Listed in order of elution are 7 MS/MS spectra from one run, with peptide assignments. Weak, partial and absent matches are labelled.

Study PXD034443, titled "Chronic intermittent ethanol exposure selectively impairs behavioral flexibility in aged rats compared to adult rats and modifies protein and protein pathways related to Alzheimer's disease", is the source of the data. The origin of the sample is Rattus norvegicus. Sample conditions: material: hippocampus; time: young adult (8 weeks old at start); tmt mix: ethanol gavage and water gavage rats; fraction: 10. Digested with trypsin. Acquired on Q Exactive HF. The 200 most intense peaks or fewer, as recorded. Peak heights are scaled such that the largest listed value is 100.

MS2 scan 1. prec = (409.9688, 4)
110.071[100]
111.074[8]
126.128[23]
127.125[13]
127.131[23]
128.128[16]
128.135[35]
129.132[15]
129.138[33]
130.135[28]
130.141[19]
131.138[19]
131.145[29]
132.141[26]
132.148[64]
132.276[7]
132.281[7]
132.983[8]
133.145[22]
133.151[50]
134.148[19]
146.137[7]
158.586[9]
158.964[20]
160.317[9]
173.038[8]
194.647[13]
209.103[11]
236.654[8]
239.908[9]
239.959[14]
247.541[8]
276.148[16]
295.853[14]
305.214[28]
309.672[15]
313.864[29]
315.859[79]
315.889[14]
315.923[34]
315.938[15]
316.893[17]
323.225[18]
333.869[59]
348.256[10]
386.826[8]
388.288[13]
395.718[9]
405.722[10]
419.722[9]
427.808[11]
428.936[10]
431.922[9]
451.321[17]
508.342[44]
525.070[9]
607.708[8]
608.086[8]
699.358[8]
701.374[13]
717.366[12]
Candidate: (+304.21)-MGHAHSGM(+15.99)GK(+304.21) [0.50]; or (+304.21)-M(+15.99)GHAHSGMGK(+304.21) [0.40]
Too few site-determining ions to place the modification firmly.
Fragment annotation, assuming the first:
y1	451.321
y2	508.342
b4	701.374
b5++	419.722
Imm-H	110.071
intact tag	305.214
reporter ion	126.128
reporter ion	127.125
reporter ion	127.131
reporter ion	128.128
reporter ion	128.135
reporter ion	129.132
reporter ion	129.138
reporter ion	130.135
reporter ion	130.141
reporter ion	131.138
reporter ion	131.145
reporter ion	132.141
reporter ion	132.148
reporter ion	133.145
reporter ion	133.151
reporter ion	134.148
Imm-H iso1	111.074

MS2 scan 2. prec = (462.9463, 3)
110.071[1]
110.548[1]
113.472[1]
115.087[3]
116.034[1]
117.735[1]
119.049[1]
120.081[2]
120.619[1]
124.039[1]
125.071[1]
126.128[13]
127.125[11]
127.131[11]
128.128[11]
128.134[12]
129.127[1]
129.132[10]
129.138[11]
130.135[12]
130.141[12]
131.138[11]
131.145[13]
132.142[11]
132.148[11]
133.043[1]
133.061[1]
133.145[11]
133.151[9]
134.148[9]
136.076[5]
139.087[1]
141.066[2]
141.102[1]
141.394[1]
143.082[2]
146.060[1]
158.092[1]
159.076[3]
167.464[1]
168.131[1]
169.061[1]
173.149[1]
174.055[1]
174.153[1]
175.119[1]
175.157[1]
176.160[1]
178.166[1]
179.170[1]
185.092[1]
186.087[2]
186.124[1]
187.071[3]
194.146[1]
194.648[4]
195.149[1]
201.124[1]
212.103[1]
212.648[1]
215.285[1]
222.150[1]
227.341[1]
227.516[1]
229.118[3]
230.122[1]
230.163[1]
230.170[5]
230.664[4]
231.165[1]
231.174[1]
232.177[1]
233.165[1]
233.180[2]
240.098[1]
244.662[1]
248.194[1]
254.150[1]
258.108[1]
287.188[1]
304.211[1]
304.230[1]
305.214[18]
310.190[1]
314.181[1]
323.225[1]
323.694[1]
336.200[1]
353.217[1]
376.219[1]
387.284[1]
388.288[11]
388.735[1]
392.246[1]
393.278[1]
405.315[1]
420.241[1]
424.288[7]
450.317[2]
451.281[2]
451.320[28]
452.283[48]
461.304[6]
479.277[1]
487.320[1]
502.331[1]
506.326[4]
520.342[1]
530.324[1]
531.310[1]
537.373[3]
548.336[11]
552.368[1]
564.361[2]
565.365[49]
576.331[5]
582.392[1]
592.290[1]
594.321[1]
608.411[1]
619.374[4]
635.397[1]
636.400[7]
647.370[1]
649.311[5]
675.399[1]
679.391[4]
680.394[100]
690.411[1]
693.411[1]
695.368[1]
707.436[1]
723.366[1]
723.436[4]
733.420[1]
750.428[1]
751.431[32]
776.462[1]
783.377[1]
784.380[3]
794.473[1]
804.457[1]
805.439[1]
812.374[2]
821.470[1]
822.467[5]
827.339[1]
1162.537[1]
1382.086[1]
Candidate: (+304.21)-FIDAANK(+304.21) [0.99]
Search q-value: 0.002
Order taken from the database: none
Fragment annotation:
y1	451.320
y3	636.400
y4	707.436
b1	452.283
b2	565.365
b3	680.394
b4	751.431
b5	822.467
y2-NH3	548.336
y3-NH3	619.374
y3-NH3++	310.190
y4-NH3	690.411
y5-NH3	805.439
b4-H2O	733.420
b5-H2O	804.457
a1	424.288
a2	537.373
a4	723.436
a5	794.473
int AA-CO	115.087
int AA	143.082
int AN-CO	158.092
int DA-CO	159.076
int AN	186.087
int DA	187.071
int ID-CO	201.124
int ID	229.118
int DAA	258.108
Imm-F	120.081
intact tag	305.214
reporter ion	126.128
reporter ion	127.125
reporter ion	127.131
reporter ion	128.128
reporter ion	128.134
reporter ion	129.127
reporter ion	129.132
reporter ion	129.138
reporter ion	130.135
reporter ion	130.141
reporter ion	131.138
reporter ion	131.145
reporter ion	132.142
reporter ion	132.148
reporter ion	133.145
reporter ion	133.151
reporter ion	134.148
int ID iso1	230.122

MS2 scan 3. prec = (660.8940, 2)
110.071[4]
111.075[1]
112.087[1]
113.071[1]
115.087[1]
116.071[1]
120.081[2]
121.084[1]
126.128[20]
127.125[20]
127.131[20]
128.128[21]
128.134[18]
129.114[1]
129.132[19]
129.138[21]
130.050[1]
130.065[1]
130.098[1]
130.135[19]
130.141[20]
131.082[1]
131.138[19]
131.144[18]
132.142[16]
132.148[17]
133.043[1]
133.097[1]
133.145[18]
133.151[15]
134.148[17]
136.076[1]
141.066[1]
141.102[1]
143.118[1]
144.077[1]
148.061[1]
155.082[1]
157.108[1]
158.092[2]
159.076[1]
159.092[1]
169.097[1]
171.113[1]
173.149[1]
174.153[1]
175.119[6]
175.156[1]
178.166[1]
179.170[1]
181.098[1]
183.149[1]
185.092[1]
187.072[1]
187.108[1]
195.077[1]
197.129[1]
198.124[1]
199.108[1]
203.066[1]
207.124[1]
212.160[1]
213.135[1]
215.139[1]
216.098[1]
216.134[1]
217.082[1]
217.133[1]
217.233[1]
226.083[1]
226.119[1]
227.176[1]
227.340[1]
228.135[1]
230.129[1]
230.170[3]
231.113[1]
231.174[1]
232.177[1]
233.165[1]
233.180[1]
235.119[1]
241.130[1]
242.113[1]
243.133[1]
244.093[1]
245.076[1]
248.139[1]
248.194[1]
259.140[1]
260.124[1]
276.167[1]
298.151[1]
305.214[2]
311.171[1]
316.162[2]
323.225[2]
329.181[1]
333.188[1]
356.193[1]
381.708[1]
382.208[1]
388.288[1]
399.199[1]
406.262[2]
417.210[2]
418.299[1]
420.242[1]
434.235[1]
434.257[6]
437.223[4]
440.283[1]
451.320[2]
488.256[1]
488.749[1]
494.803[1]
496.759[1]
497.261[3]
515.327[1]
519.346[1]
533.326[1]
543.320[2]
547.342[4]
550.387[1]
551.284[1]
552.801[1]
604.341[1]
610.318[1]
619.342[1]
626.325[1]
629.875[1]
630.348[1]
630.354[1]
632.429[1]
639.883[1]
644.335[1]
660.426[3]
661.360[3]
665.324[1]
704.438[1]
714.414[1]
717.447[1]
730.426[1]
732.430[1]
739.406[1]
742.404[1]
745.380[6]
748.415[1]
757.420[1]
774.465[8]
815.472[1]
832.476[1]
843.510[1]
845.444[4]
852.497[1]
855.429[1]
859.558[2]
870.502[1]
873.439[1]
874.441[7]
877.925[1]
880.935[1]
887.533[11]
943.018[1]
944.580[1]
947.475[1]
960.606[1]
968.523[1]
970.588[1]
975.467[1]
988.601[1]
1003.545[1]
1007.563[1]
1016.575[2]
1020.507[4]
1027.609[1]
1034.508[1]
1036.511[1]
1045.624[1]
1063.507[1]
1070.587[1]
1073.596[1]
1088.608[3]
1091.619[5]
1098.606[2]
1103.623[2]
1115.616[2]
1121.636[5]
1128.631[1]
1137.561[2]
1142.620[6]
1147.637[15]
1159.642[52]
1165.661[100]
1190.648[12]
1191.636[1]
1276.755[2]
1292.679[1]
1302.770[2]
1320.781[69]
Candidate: (+304.21)-EILGGLTGTR [0.90]
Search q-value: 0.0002
Order taken from the database: L3-G4
Fragment annotation:
y1	175.119
y2	276.167
y3	333.188
y4	434.235
y6	604.341
y9	887.533
b1	434.257
b2	547.342
b4	717.447
b5	774.465
b7	988.601
b8	1045.624
y1-H2O	157.108
y1-NH3	158.092
y2-NH3	259.140
y3-NH3	316.162
y4-NH3	417.210
y7-NH3	644.335
y8-NH3	757.420
y9-NH3	870.502
b7-H2O	970.588
b8-H2O	1027.609
a1	406.262
a2	519.346
a3	632.429
a7	960.606
p	1320.781
Imm-R-NH3	112.087
Imm-R	129.114
intact tag	305.214
reporter ion	126.128
reporter ion	127.125
reporter ion	127.131
reporter ion	128.128
reporter ion	128.134
reporter ion	129.132
reporter ion	129.138
reporter ion	130.135
reporter ion	130.141
reporter ion	131.138
reporter ion	131.144
reporter ion	132.142
reporter ion	132.148
reporter ion	133.145
reporter ion	133.151
reporter ion	134.148

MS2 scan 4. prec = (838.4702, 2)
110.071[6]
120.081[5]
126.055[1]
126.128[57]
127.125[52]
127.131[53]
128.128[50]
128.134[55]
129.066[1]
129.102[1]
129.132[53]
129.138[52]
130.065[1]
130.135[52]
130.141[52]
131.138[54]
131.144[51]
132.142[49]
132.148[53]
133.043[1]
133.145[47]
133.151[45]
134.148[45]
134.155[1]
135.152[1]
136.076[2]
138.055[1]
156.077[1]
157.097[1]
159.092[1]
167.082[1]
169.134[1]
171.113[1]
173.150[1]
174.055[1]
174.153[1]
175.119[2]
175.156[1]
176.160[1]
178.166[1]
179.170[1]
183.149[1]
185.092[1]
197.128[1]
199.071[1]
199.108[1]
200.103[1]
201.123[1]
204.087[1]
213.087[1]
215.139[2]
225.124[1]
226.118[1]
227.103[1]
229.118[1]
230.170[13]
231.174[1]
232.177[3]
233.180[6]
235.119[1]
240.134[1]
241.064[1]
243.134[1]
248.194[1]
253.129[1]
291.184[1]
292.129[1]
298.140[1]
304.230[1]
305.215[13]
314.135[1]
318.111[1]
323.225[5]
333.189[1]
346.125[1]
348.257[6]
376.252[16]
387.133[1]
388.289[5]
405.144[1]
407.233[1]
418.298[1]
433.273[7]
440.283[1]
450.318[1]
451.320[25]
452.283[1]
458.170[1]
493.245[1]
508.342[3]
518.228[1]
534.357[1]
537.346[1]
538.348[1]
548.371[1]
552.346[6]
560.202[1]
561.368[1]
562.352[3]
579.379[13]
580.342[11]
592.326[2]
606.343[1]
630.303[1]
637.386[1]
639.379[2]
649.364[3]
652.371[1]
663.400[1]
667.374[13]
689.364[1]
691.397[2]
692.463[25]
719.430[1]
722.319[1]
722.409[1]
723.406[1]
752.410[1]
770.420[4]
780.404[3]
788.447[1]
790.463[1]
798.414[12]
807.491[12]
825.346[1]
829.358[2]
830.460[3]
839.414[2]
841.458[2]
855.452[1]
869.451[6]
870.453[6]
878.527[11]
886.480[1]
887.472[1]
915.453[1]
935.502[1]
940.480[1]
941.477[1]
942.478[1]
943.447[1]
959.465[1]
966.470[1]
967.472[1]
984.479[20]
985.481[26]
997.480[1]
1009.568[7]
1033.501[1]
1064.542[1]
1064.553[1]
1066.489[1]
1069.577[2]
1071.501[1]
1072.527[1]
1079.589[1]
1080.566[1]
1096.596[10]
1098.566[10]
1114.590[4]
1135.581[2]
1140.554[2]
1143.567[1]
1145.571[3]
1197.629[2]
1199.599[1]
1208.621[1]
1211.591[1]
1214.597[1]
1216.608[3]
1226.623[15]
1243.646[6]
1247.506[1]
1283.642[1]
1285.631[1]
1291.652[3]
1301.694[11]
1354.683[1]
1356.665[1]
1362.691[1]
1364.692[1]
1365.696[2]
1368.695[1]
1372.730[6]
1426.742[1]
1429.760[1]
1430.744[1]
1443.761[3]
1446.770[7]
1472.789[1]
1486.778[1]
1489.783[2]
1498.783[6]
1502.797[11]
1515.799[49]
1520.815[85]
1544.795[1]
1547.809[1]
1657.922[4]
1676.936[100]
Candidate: (+304.21)-AGFSMADLQK(+304.21) [0.99]
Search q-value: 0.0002
Order taken from the database: none
Fragment annotation:
y1	451.320
y2	579.379
y3	692.463
y4	807.491
y5	878.527
y6	1009.568
y7	1096.596
b1	376.252
b2	433.273
b3	580.342
b4	667.374
b5	798.414
b6	869.451
b7	984.479
y2-H2O	561.368
y2-NH3	562.352
y4-NH3	790.463
b4-H2O	649.364
b5-H2O	780.404
b7-H2O	966.470
a1	348.257
a3	552.346
a4	639.379
a5	770.420
a6	841.458
int GFS	292.129
int MAD	318.111
int SMAD	405.144
Imm-F	120.081
intact tag	305.215
reporter ion	126.128
reporter ion	127.125
reporter ion	127.131
reporter ion	128.128
reporter ion	128.134
reporter ion	129.132
reporter ion	129.138
reporter ion	130.135
reporter ion	130.141
reporter ion	131.138
reporter ion	131.144
reporter ion	132.142
reporter ion	132.148
reporter ion	133.145
reporter ion	133.151
reporter ion	134.148
reporter ion	134.155
reporter ion	135.152

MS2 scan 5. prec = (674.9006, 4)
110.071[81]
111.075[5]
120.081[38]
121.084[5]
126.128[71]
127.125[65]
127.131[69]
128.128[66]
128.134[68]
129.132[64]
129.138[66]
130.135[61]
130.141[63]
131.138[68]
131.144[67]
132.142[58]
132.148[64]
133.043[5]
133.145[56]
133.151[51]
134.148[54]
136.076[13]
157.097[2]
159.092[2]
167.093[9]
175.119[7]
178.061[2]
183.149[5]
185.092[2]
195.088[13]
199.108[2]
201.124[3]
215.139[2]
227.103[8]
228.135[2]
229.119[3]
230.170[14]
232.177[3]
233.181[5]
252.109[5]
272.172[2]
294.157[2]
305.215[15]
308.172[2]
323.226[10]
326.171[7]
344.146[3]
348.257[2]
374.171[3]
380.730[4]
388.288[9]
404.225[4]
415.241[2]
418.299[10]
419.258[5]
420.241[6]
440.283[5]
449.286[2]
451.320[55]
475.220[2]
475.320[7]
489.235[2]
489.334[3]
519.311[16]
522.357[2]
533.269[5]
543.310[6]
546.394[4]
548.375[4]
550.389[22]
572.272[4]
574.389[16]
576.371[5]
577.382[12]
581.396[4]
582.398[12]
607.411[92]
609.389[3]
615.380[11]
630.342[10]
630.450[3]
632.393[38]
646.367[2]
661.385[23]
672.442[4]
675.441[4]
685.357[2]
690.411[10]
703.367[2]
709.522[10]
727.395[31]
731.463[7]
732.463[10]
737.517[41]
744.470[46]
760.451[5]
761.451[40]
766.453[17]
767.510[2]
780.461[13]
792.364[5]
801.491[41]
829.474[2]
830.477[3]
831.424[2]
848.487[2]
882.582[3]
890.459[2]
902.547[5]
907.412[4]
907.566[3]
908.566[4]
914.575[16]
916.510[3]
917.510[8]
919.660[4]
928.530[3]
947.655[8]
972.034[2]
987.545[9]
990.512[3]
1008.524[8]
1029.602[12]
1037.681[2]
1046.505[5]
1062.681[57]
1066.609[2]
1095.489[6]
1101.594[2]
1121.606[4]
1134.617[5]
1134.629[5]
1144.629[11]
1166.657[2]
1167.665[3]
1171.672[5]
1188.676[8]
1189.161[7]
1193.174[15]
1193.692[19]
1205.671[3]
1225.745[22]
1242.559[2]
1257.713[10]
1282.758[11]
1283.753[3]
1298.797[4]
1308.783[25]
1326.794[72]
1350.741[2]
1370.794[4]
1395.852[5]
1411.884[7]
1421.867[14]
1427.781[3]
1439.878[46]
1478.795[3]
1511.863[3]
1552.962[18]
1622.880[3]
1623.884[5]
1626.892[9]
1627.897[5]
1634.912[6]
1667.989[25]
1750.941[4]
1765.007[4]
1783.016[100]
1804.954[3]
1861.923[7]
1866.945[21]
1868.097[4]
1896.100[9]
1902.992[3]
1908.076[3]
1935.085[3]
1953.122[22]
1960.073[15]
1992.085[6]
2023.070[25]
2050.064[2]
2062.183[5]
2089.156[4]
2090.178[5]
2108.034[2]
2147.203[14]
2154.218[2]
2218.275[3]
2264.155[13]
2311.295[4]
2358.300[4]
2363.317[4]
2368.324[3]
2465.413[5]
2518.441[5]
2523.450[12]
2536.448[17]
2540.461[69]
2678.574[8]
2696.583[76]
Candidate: (+304.21)-K(+304.21)PIDYTILDDIGHGVK(+304.21) [0.99]
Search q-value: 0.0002
Order taken from the database: P2-I3
Fragment annotation:
y1	451.320
y2	550.389
y3	607.411
y4	744.470
y5	801.491
y6	914.575
y7	1029.602
y8	1144.629
y9	1257.713
y10	1370.794
y12	1634.912
y15	1960.073
b1	737.517
b3	947.655
b4	1062.681
b5	1225.745
b6	1326.794
b7	1439.878
b8	1552.962
b9	1667.989
b10	1783.016
b11	1896.100
b12	1953.122
b13	2090.178
b14	2147.203
y15-NH3++	972.034
b6-H2O	1308.783
b7-H2O	1421.867
b10-H2O	1765.007
a1	709.522
a3	919.660
a6	1298.797
a7	1411.884
a11	1868.097
a13	2062.183
p	2696.583
int GV	157.097
int GH-CO	167.093
int GH	195.088
int ID-CO	201.124
int TI	215.139
int ID	229.119
int GHG	252.109
int HGV	294.157
int IGH	308.172
int PID	326.171
int LDD	344.146
int PIDY	489.235
int PIDYTI	703.367
Imm-H	110.071
Imm-Y	136.076
intact tag	305.215
reporter ion	126.128
reporter ion	127.125
reporter ion	127.131
reporter ion	128.128
reporter ion	128.134
reporter ion	129.132
reporter ion	129.138
reporter ion	130.135
reporter ion	130.141
reporter ion	131.138
reporter ion	131.144
reporter ion	132.142
reporter ion	132.148
reporter ion	133.145
reporter ion	133.151
reporter ion	134.148
Imm-H iso1	111.075

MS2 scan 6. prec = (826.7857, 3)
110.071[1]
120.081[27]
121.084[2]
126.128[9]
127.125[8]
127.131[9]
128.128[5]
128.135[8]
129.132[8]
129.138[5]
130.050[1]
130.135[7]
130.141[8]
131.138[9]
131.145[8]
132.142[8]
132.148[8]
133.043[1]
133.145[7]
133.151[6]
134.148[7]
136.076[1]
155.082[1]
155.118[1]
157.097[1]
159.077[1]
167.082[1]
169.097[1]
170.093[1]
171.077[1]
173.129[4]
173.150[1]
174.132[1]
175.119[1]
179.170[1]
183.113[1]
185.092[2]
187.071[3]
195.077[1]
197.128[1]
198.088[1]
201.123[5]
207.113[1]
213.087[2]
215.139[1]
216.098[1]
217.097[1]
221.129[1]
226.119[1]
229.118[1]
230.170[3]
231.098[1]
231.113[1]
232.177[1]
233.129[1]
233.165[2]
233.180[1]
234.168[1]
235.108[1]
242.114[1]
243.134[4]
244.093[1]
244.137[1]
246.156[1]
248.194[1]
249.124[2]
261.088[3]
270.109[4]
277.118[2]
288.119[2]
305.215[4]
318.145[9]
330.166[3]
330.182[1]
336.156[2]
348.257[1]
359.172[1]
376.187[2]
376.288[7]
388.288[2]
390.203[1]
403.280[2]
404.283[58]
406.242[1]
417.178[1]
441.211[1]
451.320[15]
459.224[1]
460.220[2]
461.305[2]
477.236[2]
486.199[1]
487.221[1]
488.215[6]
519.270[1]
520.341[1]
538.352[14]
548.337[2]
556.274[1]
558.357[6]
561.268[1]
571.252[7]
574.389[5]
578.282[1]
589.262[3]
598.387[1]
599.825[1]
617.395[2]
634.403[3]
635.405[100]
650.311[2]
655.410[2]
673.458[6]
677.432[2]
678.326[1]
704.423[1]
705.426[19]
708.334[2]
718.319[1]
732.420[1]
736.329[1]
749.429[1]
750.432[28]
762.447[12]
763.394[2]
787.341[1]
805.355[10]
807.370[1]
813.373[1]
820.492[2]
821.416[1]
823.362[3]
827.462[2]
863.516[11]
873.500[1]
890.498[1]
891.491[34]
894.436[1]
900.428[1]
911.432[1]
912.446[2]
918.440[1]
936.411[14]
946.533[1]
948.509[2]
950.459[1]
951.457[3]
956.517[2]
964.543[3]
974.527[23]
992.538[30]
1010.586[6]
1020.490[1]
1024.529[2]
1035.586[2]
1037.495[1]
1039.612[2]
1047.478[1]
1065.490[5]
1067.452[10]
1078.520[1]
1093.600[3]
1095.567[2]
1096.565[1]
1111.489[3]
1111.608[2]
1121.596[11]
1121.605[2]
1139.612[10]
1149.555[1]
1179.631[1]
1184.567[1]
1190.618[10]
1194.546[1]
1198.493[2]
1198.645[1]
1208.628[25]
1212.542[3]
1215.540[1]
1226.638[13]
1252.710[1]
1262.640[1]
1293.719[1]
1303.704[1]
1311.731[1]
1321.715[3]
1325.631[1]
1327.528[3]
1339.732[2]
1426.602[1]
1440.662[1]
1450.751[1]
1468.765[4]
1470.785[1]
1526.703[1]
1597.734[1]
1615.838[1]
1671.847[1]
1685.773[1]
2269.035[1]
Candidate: (+304.21)-VPGFGETFSLEFLDPSK(+304.21) [0.99]
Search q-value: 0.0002
Order taken from the database: P2-G3
Fragment annotation:
y1	451.320
y2	538.352
y3	635.405
y4	750.432
y5	863.516
y6	1010.586
y8	1252.710
b1	404.283
b3	558.357
b4	705.426
b5	762.447
b6	891.491
b7	992.538
b8	1139.612
b9	1226.638
b10	1339.732
b11	1468.765
b12	1615.838
y2-H2O	520.341
y3-H2O	617.395
y4-H2O	732.420
b7-H2O	974.527
b8-H2O	1121.596
b9-H2O	1208.628
b10-H2O	1321.715
b11-H2O	1450.751
a1	376.288
a4	677.432
a7	964.543
a8	1111.608
a9	1198.645
a10	1311.731
int PG	155.082
int PS-CO	157.097
int GE-CO	159.077
int PS-H2O	167.082
int SL-CO	173.129
int SL-H2O	183.113
int PS	185.092
int GE	187.071
int SL	201.123
int FS-CO	207.113
int DP	213.087
int LE-CO	215.139
int FS-H2O	217.097
int TF-CO	221.129
int LD	229.118
int ET	231.098
int TF-H2O	231.113
int FS	235.108
int LE	243.134
int TF	249.124
int GET-H2O	270.109
int EF	277.118
int GET	288.119
int TFS-H2O	318.145
int SLE	330.166
int TFS	336.156
int PGFG	359.172
int FLD	376.187
int LEF	390.203
int FSLE	477.236
int PGFGE	488.215
int PGFGET	589.262
Imm-F	120.081
intact tag	305.215
reporter ion	126.128
reporter ion	127.125
reporter ion	127.131
reporter ion	128.128
reporter ion	128.135
reporter ion	129.132
reporter ion	129.138
reporter ion	130.135
reporter ion	130.141
reporter ion	131.138
reporter ion	131.145
reporter ion	132.142
reporter ion	132.148
reporter ion	133.145
reporter ion	133.151
reporter ion	134.148
Imm-F iso1	121.084
int SL-CO iso1	174.132
int LE iso1	244.137

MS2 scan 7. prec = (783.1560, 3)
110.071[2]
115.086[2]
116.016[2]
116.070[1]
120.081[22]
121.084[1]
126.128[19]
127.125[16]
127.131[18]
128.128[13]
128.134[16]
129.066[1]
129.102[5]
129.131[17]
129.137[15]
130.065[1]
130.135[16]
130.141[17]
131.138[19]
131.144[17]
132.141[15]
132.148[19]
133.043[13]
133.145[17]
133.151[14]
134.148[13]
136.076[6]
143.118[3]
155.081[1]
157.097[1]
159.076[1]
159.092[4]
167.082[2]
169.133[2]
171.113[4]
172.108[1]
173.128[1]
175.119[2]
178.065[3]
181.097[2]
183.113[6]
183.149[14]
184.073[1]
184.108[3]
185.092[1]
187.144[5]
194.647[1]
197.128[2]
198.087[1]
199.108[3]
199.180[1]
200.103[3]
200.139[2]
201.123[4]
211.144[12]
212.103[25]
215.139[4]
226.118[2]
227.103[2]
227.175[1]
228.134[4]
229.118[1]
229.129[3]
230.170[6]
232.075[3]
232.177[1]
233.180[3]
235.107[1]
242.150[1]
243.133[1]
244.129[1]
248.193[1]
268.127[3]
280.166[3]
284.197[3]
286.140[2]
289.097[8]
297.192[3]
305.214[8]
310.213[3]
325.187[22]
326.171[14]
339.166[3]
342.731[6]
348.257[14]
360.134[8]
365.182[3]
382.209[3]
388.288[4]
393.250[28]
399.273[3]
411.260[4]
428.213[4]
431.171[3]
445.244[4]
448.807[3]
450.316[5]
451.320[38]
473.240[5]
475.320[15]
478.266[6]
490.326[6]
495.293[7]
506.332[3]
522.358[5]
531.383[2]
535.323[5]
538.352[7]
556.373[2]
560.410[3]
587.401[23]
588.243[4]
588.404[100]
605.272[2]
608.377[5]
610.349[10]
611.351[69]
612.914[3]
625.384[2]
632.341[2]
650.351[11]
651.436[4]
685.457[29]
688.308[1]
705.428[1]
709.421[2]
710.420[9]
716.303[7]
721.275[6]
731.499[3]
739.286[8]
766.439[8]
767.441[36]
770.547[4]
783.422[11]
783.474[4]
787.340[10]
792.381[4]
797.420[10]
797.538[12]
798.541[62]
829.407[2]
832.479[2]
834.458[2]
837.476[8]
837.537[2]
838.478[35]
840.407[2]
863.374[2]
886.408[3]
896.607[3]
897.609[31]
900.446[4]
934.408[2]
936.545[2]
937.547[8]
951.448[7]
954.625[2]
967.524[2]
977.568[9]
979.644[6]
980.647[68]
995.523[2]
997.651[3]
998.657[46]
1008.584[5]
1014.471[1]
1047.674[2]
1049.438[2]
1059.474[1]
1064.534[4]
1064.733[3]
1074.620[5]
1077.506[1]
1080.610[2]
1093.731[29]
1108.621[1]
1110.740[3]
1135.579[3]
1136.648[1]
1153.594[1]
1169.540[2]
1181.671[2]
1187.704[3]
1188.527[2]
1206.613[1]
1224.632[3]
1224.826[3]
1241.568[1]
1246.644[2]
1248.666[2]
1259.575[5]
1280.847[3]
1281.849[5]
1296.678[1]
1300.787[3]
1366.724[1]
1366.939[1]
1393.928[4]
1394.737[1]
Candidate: (+304.21)-LLSLMDPLLPLSVLSK(+304.21) [0.90]
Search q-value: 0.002
Order taken from the database: L1-L2, S3-L4, M5-D6, P10-L11, S12-V13
Fragment annotation:
y1	451.320
y2	538.352
y3	651.436
y5	837.537
y7	1047.674
b2	531.383
b4	731.499
b6	977.568
b7	1074.620
b8	1187.704
b9	1300.787
intact tag	305.214
reporter ion	126.128
reporter ion	127.125
reporter ion	127.131
reporter ion	128.128
reporter ion	128.134
reporter ion	129.131
reporter ion	129.137
reporter ion	130.135
reporter ion	130.141
reporter ion	131.138
reporter ion	131.144
reporter ion	132.141
reporter ion	132.148
reporter ion	133.145
reporter ion	133.151
reporter ion	134.148